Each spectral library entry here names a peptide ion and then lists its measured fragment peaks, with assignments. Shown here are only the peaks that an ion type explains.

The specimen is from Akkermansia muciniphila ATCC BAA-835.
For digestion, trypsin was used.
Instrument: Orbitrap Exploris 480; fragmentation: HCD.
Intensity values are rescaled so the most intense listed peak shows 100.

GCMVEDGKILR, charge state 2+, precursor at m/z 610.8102
102.055 10 imm. E
104.053 59 imm. M
175.119 23 y1
186.123 6 int GK
201.125 6 int VE-CO
229.118 6 int VE
264.083 18 a3
292.078 39 b3
363.151 7 a4
391.148 7 b4
401.288 8 y3
406.734 7 y7-H2O++
415.739 7 y7++
465.275 17 y8++
530.794 12 y9++
586.403 39 y5
601.807 6 p-H2O++
701.431 41 y6
812.462 10 y7-H2O
830.474 100 y7
929.543 36 y8
1060.584 7 y9
Posterior probability: 99%